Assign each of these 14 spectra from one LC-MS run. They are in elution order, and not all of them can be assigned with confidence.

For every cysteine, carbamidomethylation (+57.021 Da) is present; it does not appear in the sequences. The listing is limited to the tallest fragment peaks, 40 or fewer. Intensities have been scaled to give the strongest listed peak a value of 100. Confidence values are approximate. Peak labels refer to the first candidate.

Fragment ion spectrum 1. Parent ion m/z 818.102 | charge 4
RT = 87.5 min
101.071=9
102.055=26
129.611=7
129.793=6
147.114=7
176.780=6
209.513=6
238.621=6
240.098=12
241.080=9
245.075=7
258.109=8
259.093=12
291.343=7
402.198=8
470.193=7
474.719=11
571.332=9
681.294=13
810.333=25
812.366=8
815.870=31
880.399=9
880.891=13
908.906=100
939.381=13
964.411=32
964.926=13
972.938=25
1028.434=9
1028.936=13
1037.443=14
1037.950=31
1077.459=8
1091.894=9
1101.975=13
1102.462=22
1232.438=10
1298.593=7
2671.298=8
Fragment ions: Q immonium at 101.071, E immonium at 102.055, y1 at 147.114, internal-EQ-H2O at 240.098, internal-EE-H2O at 241.080, internal-ED at 245.075, internal-EQ at 258.109, internal-EE at 259.093, b8++ at 470.193, y5 at 571.332, b6 at 681.294, b7 at 810.333, y14++ at 815.870, y15++ at 880.399, y16++ at 908.906, b8 at 939.381, y17-NH3++ at 964.411, y17++ at 972.938, y18-H2O++ at 1028.434, y18-NH3++ at 1028.936, y18++ at 1037.443, y18++ iso1 at 1037.950, y19++ at 1101.975
Likeliest peptide: NHSVNEEEQEEQGEGSEDEWEQVGPRNK
Reliability: high
Calculated mass: 3268.3777 Da
Backbone bonds with an ion: 11 of 27
Protein: Ubiquitin carboxyl-terminal hydrolase 10 (USP10, Q14694)
Residues: 561-588
Order not fixed by the main ion series: N1-E6, G15-V23, G24-N27

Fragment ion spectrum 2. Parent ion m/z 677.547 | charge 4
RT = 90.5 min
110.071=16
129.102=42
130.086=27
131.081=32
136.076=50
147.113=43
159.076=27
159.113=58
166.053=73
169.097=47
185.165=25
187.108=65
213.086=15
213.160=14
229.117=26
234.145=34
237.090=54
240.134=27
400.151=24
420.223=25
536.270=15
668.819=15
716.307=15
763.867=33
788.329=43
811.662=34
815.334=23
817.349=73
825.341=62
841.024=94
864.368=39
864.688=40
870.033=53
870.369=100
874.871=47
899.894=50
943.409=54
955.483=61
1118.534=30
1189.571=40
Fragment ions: H immonium at 110.071, y1-H2O at 129.102, y1-NH3 at 130.086, internal-SA-CO at 131.081, y1 at 147.113, internal-SA at 159.076, a2 at 159.113, b2-H2O at 169.097, b2 at 187.108, y2 at 234.145, b3-H2O at 240.134, y3 at 420.223, y18+++ at 716.307, y20+++ at 788.329, y21+++ at 817.349, y14++ at 825.341, y22+++ at 841.024, y23+++ at 870.033, y23+++ iso1 at 870.369, y15++ at 874.871, y16++ at 943.409
Likeliest peptide: VSASSENFHVGENDENQDRGN[+0.9840]WSK
Reliability: very low
Competing matches: VSASSENFHVGEN[+0.9840]DENQDRGNWSK [very low]; VSASSENFHVGENDEN[+0.9840]QDRGNWSK [very low]; VSASSENFHVGENDENQ[+0.9840]DRGNWSK [very low]
Protein: Sodium- and chloride-dependent neutral and basic amino acid transporter B(0+) (SLC6A14, Q9UN76)
Residues: 18-41

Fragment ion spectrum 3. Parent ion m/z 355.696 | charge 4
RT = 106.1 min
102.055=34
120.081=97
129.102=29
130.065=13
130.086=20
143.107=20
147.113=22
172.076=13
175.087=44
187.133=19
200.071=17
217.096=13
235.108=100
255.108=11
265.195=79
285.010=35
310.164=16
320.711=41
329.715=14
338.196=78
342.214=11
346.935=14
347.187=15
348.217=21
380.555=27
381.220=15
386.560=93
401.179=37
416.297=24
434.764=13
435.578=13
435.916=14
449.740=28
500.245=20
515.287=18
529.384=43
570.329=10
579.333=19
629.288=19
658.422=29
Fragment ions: E immonium at 102.055, F immonium at 120.081, y1-H2O at 129.102, y1-NH3 at 130.086, y1 at 147.113, a2 at 235.108, y4++ at 265.195, y5-H2O++ at 320.711, y5++ at 329.715, y8+++ at 348.217, y9+++ at 386.560, internal-DRE at 401.179, y3 at 416.297, y7-H2O++ at 434.764, y10+++ at 435.578, y10+++ iso1 at 435.916, internal-DREV at 500.245, y4 at 529.384, y9-H2O++ at 570.329, y9++ at 579.333, y5 at 658.422
Likeliest peptide: DFDREVEIRIK
Reliability: very high
Calculated mass: 1418.7518 Da
Backbone bonds with an ion: 7 of 10
Protein: Borealin (CDCA8, Q53HL2)
Residues: 27-37
Order not fixed by the main ion series: R4-V6, R9-I10

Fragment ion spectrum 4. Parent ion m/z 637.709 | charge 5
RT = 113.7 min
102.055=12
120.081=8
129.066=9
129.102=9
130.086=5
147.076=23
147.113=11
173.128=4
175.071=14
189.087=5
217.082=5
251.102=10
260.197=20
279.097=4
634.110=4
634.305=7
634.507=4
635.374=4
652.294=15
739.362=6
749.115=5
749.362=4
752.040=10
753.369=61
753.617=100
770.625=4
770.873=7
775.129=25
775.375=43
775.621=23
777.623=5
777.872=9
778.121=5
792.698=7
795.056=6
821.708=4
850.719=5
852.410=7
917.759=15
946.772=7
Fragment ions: E immonium at 102.055, F immonium at 120.081, y1-H2O at 129.102, y1-NH3 at 130.086, a2 at 147.076, y1 at 147.113, b2 at 175.071, y2 at 260.197, parent-H2O^5 at 634.110, parent-NH3^5 at 634.305, parent-NH3^5 iso1 at 634.507, y5 at 635.374, y21+++ at 752.040, y22+++ at 795.056, b25+++ at 850.719
Likeliest peptide: SSGGREDLESSGLQRRNSSEASSGDFLDLK
Reliability: low

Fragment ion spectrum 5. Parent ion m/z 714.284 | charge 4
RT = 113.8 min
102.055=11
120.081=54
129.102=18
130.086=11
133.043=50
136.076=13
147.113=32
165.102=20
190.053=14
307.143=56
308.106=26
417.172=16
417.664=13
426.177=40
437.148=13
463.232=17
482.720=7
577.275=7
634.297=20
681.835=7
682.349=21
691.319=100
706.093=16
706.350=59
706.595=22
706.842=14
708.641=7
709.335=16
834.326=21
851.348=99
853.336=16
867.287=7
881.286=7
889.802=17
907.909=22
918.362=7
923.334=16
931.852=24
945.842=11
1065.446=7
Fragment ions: E immonium at 102.055, F immonium at 120.081, y1-H2O at 129.102, y1-NH3 at 130.086, C(cam) immonium at 133.043, y1 at 147.113, y2 at 307.143, b2 at 308.106, y8-NH3++ at 417.664, y8++ at 426.177, b3 at 437.148, y4 at 463.232, y9++ at 482.720, y5 at 577.275, y6 at 634.297, y7 at 691.319, y8-NH3 at 834.326, y8 at 851.348, b15++ at 945.842
Likeliest peptide: FCECDNFNCDRSN[+0.9840]GLICGGNGVCK
Reliability: moderate
Competing matches: FCECDN[+0.9840]FNCDRSNGLICGGNGVCK [very low]; FCECDNFN[+0.9840]CDRSNGLICGGNGVCK [very low]
Protein: Integrin beta-1 (ITGB1, P05556)
Residues: 552-575

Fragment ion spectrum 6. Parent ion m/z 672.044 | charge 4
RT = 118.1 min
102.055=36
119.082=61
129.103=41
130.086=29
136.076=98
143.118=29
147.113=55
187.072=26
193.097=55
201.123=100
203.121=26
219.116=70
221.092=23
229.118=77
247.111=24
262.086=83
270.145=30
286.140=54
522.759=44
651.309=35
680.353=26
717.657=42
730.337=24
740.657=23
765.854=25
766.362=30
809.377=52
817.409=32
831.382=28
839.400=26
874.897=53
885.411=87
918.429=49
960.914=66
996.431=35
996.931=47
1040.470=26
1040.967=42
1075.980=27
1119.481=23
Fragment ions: E immonium at 102.055, y1-H2O at 129.103, y1-NH3 at 130.086, Y immonium at 136.076, y1 at 147.113, a2 at 201.123, b2 at 229.118, b3 at 286.140, y9++ at 522.759, y12++ at 730.337, y13++ at 765.854, y13++ iso1 at 766.362, y7 at 831.382, y15++ at 874.897, y17++ at 960.914, y18++ at 996.431, y18++ iso1 at 996.931
Likeliest peptide: VEGYSGTAGDSMAYHN[+0.9840]GRSFSTFDK
Reliability: high
Calculated mass: 2684.1449 Da
Backbone bonds with an ion: 10 of 24
Protein: Tenascin (TNC, P24821)
Residues: 2103-2127
Order not fixed by the main ion series: V1-E2, Y4-T7, G9-D10, S11-M12, Y14-N16, G17-R18, S19-D24

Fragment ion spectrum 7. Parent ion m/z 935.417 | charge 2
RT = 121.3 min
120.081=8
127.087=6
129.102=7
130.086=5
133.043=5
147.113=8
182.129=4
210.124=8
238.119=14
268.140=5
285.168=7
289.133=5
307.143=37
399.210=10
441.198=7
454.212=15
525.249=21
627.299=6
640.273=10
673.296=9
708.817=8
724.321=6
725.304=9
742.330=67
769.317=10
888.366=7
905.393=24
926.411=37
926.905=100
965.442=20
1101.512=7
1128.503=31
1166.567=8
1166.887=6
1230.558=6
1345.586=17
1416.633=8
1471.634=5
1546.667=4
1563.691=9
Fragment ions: F immonium at 120.081, y1-H2O at 129.102, y1-NH3 at 130.086, C(cam) immonium at 133.043, y1 at 147.113, b2-NH3 at 268.140, b2 at 285.168, y2-H2O at 289.133, y2 at 307.143, b3 at 399.210, internal-PVED at 441.198, y3 at 454.212, y4 at 525.249, b5 at 627.299, y5 at 640.273, b11++ at 673.296, b12++ at 708.817, b6-H2O at 724.321, b6-NH3 at 725.304, b6 at 742.330, y6 at 769.317, b7-NH3 at 888.366, b7 at 905.393, parent-H2O++ at 926.411, parent-NH3++ at 926.905, y8 at 965.442, b9 at 1101.512, y9 at 1128.503, b10 at 1230.558, b11 at 1345.586, b12 at 1416.633, y12 at 1471.634, b13-NH3 at 1546.667, b13 at 1563.691
Likeliest peptide: QRNPMDYPVEDAFCK
Reliability: very high
Calculated mass: 1868.8186 Da
Backbone bonds with an ion: 11 of 14
Protein: Retinoic acid-induced protein 3 (GPRC5A, Q8NFJ5)
Residues: 271-285
Order not fixed by the main ion series: Q1-R2, P4-M5, P8-V9

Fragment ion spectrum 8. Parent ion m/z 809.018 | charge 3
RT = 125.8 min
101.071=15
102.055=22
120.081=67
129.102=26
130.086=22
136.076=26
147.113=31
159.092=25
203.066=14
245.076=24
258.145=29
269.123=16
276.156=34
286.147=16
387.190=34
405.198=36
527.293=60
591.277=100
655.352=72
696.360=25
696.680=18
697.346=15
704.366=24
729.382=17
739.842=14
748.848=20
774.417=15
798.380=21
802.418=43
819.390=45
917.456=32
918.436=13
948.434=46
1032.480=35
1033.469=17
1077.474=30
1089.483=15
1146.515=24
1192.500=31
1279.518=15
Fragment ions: Q immonium at 101.071, a1 at 102.055, F immonium at 120.081, y1-H2O at 129.102, y1-NH3 at 130.086, y1 at 147.113, W immonium at 159.092, internal-SD at 203.066, internal-DE at 245.076, y2-H2O at 258.145, b2-NH3 at 269.123, y2 at 276.156, b2 at 286.147, y3-H2O at 387.190, y3 at 405.198, b4 at 527.293, y4 at 591.277, b5 at 655.352, y5 at 704.366, b6 at 802.418, y6 at 819.390, b7 at 917.456, y7 at 948.434, b8 at 1032.480, y8 at 1077.474, b9 at 1089.483, b10 at 1146.515, y9 at 1192.500, y10 at 1279.518
Likeliest peptide: ERIQQFDDGGSDEEDIWEEK
Reliability: very high
Calculated mass: 2424.0353 Da
Backbone bonds with an ion: 17 of 19
Protein: Serine/threonine-protein phosphatase 6 regulatory subunit 3 (PPP6R3, Q5H9R7)
Residues: 607-626
Order not fixed by the main ion series: E1-R2, I3-Q4

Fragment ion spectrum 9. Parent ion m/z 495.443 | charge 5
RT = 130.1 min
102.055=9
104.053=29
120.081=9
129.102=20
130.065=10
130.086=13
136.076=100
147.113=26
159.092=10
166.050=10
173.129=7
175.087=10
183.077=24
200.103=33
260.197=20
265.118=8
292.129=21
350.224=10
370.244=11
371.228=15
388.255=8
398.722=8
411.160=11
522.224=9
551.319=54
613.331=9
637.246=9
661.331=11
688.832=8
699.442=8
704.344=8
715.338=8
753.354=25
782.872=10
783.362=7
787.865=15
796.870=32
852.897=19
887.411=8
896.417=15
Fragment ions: E immonium at 102.055, M immonium at 104.053, y1-H2O at 129.102, y1-NH3 at 130.086, Y immonium at 136.076, y1 at 147.113, b2-NH3 at 183.077, b2 at 200.103, y2 at 260.197, internal-QY at 292.129, y3-H2O at 370.244, y3-NH3 at 371.228, y3 at 388.255, y4 at 551.319, y17+++ at 661.331, y18+++ at 704.344, b15++ at 852.897, b16-H2O++ at 887.411, b16++ at 896.417
Likeliest peptide: AQYEDIANRSRAEAESMYQIK
Reliability: high
Calculated mass: 2472.1703 Da
Backbone bonds with an ion: 9 of 20
Protein: Keratin, type II cytoskeletal 8 (KRT8, P05787)
Residues: 265-285
Order not fixed by the main ion series: A1-Q2, D5-E15

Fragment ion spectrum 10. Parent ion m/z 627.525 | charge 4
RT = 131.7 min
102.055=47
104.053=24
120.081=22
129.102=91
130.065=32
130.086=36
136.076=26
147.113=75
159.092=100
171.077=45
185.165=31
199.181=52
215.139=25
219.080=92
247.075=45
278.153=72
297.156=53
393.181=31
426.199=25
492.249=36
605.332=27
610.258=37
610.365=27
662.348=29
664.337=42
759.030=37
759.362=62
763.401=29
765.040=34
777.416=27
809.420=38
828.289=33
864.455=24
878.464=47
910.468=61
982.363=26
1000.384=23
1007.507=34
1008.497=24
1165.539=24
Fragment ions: E immonium at 102.055, M immonium at 104.053, y1-H2O at 129.102, y1-NH3 at 130.086, y1 at 147.113, W immonium at 159.092, y2 at 278.153, y3 at 393.181, y4 at 492.249, y5 at 605.332, b5 at 610.258, y7 at 763.401, y8 at 864.455, b8-H2O at 982.363, b8 at 1000.384, y11 at 1165.539
Likeliest peptide: HTQENCETWGVN[+0.9840]GETGTLVDMK
Reliability: high
Calculated mass: 2506.0741 Da
Backbone bonds with an ion: 10 of 21
Protein: T-complex protein 1 subunit gamma (CCT3, P49368)
Residues: 470-491
Order not fixed by the main ion series: H1-N5, C6-T8, W9-V11, N12-E14, G16-T17

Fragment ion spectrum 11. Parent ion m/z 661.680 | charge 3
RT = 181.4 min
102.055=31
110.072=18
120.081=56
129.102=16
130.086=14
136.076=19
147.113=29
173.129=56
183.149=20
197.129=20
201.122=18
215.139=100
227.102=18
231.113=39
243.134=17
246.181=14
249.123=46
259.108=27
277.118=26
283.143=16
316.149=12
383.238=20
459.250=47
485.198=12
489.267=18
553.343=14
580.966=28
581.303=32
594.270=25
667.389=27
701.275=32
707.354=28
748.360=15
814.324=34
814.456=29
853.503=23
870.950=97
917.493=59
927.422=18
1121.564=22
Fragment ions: a1 at 102.055, H immonium at 110.072, F immonium at 120.081, y1-H2O at 129.102, y1-NH3 at 130.086, y1 at 147.113, a2 at 215.139, b2 at 243.134, y2 at 246.181, y3 at 383.238, internal-PN[+0.9840]GNT at 485.198, y5 at 553.343, y16+++ at 580.966, y16+++ iso1 at 581.303, y6 at 667.389, y7 at 814.456, y16++ at 870.950
Likeliest peptide: EIPN[+0.9840]GNTSELIFNAVHVK
Reliability: moderate
Competing matches: EIPNGN[+0.9840]TSELIFNAVHVK [very low]
Protein: Mucosa-associated lymphoid tissue lymphoma translocation protein 1 (MALT1, Q9UDY8)
Residues: 166-183

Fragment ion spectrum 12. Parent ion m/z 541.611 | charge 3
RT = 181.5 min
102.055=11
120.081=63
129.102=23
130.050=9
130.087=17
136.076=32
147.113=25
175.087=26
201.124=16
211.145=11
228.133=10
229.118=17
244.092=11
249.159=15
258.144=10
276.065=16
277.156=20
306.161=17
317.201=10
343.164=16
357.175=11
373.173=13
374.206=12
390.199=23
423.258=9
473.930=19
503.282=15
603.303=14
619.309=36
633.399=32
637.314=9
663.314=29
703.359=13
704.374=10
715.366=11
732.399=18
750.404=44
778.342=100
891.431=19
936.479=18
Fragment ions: E immonium at 102.055, y1-H2O at 129.102, y1-NH3 at 130.087, Y immonium at 136.076, y1 at 147.113, internal-VE-CO at 201.124, internal-NL at 228.133, internal-VE at 229.118, internal-EN at 244.092, a2 at 249.159, y2-H2O at 258.144, internal-DC at 276.065, b2 at 277.156, internal-VEN at 343.164, internal-ENL at 357.175, y3-NH3 at 373.173, y3 at 390.199, y4 at 503.282, b5 at 619.309, y5 at 663.314, b6-NH3 at 715.366, b6 at 732.399, y6 at 778.342, y7 at 891.431
Likeliest peptide: IYVENLIDCLNEK
Reliability: very high
Calculated mass: 1621.8022 Da
Backbone bonds with an ion: 8 of 12
Protein: Intron Large complex component GCFC2 (GCFC2, P16383)
Residues: 328-340
Order not fixed by the main ion series: I1-Y2, V3-N5, N11-E12

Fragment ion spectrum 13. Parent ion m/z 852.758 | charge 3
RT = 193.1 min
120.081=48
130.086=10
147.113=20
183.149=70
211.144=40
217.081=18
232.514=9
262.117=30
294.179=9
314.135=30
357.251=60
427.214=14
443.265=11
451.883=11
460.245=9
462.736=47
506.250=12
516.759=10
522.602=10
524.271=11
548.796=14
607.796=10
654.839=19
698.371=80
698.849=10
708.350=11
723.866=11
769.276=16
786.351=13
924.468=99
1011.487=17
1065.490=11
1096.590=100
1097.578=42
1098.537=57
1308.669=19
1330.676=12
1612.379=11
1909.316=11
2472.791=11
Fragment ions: F immonium at 120.081, y1-NH3 at 130.086, y1 at 147.113, internal-PL-CO at 183.149, internal-PL at 211.144, b2 at 217.081, internal-FN at 262.117, b3 at 314.135, y3 at 357.251, b4 at 427.214, y8++ at 462.736, y9++ at 506.250, b5 at 524.271, y12++ at 654.839, y6 at 698.371, y8 at 924.468, y9 at 1011.487, y10 at 1098.537, y12 at 1308.669
Likeliest peptide: SEPLPTFNQFSPISSPEPEDPIK
Reliability: very high
Calculated mass: 2555.2431 Da
Backbone bonds with an ion: 11 of 22
Protein: Zinc finger protein 592 (ZNF592, Q92610)
Residues: 132-154
Order not fixed by the main ion series: S1-E2, T6-S11, P12-I13, P16-E17, P18-D20, P21-I22

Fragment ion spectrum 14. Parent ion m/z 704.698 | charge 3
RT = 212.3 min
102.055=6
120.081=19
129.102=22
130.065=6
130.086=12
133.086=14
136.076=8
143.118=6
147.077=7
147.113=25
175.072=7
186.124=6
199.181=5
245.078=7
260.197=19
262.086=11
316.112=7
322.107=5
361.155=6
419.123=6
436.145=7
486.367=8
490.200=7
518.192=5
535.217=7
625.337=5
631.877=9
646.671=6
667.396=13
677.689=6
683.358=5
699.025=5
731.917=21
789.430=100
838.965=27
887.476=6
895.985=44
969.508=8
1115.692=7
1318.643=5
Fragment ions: E immonium at 102.055, F immonium at 120.081, y1-H2O at 129.102, y1-NH3 at 130.086, a2 at 147.077, y1 at 147.113, b2 at 175.072, internal-DE at 245.078, y2 at 260.197, internal-M[+15.9949]N at 262.086, internal-DEA at 316.112, b3 at 322.107, internal-M[+15.9949]NV at 361.155, b4-NH3 at 419.123, b4 at 436.145, y4 at 486.367, b5-NH3 at 518.192, b5 at 535.217, y11++ at 631.877, y17+++ at 646.671, y12++ at 667.396, parent-CH4SO+++ at 683.358, y13++ at 731.917, y14++ at 789.430, y15++ at 838.965, y16-NH3++ at 887.476, y16++ at 895.985, y17++ at 969.508
Likeliest peptide: SSM[+15.9949]NVDEAFSSLARDILLK
Reliability: high
Calculated mass: 2111.0569 Da
Backbone bonds with an ion: 10 of 18
Protein: Ras-related protein Rab-13 (RAB13, P51153)
Residues: 154-172
Order not fixed by the main ion series: F9-D15

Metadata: Sample species: Homo sapiens. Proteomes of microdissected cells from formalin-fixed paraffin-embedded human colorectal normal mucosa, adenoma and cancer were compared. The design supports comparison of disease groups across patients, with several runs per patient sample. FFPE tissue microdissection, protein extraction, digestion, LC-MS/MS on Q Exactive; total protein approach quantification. Recorded for this sample: material: colorectal tissue, microdissected cells (FFPE); clinical group: cancer. Digestion was done with trypsin. Fragmentation mode: HCD.